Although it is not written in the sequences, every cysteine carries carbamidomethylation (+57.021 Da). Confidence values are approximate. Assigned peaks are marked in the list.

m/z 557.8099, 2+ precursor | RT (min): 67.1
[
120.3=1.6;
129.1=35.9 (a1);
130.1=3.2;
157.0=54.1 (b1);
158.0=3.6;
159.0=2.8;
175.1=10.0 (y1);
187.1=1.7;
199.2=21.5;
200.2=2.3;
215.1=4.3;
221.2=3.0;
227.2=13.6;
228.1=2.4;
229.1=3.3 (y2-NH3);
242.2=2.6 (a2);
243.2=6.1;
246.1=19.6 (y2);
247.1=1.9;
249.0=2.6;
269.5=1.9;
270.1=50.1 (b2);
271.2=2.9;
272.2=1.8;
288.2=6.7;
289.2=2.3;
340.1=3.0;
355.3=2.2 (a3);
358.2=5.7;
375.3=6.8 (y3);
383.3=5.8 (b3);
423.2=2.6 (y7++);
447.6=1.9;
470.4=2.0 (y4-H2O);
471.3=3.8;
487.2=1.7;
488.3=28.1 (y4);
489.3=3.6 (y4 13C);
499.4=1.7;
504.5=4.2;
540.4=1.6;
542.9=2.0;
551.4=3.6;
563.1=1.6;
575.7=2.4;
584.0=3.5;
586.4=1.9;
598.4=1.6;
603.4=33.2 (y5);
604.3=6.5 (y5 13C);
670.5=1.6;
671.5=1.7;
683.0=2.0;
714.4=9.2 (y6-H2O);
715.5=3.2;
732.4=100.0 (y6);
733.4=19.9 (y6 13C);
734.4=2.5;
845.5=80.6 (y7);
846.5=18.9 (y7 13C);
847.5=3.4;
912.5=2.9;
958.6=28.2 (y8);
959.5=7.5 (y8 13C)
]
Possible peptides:
* (+43.01)-LLIEDLEAR (90%)
Modified residues: carbamylation on the N-terminus; Elemental formula: C48H83N13O17; Calculated monoisotopic mass: 1113.6030 Da; Mass error: +2.0 ppm; Explained intensity: 79%; Taxon: Mus musculus; Precursor neutral mass: 1113.605 Da

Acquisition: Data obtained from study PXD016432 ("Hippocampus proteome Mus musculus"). Species sampled: Mus musculus. Enzyme used for proteolysis: trypsin. Fragment spectra were generated by HCD and measured on Orbitrap Fusion ETD. Fragment tolerance: 0.5 m/z.